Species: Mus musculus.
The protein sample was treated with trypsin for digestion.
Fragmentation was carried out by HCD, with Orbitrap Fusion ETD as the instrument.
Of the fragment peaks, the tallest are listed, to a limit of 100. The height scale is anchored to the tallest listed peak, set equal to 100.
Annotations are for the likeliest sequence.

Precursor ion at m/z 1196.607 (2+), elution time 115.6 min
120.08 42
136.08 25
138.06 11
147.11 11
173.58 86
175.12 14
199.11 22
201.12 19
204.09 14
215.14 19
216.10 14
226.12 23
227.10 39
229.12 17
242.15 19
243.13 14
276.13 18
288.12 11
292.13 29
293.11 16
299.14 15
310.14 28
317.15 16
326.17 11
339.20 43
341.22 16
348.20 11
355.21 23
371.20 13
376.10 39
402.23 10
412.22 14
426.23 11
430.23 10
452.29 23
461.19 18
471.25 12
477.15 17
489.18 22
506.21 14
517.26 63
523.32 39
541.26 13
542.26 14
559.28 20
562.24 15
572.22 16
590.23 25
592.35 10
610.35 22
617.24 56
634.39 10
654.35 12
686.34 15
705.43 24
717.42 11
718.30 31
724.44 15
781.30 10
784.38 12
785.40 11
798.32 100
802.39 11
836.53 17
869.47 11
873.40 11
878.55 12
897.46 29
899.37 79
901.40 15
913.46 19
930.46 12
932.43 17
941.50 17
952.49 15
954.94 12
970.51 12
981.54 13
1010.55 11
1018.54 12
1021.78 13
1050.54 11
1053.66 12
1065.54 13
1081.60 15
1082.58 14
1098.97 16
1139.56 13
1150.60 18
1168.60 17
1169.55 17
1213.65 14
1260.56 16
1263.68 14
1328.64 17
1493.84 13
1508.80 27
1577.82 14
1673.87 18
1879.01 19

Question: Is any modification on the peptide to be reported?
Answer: Yes, as follows: methylthio (MMTS) blocking on C18.

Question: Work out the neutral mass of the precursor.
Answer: 2391.199 Da; that is (m/z − 1.00728) times 2.

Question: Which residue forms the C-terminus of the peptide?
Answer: Y, tyrosine.

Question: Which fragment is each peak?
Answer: y_2 +QY (310.14), y_4 +C[+45.9877]L (572.22), y_6 +PE (798.32), y_7 +T (899.37), b_2 +SQ (216.10), b_3 +T (317.15), b_4 +L (430.23), b_5 +E (559.28), b_7 +PQ (784.38), b_8 +I (897.46), b_9 +L (1010.55), b_10 +A (1081.60), b_11 +S (1168.60), b_14 +ILV (1493.84), y_2-H2O (292.13), y_2-NH3 (293.11), y_6-NH3 (781.30), b_3-H2O (299.14), b_4-H2O (412.22), b_5-H2O (541.26), b_11-H2O (1150.60), b_12-H2O (1263.68), a_4 (402.23), internal PQI (339.20), internal PEC[+45.9877] (376.10), internal PQIL (452.29), internal TPEC[+45.9877] (477.15), internal PEC[+45.9877]L (489.18), internal PQILA (523.32), internal PQILAS (610.35), internal PEC[+45.9877]LQ (617.24), Y immonium (136.08)

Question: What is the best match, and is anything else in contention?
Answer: SQTLEPQILASILVTPEC[+45.9877]LQY [0.99]

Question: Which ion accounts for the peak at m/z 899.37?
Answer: The signal at m/z 899.37 is annotated y_7: the last 7 residues (TPECLQY), charge 1+.

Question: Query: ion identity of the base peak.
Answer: m/z 798.32 represents y_6, namely the last 6 residues (PECLQY), charge 1+.

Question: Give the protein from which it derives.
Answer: Secretoglobin family 2B member 24 (Scgb2b24, Q7M747), residues 73 to 93.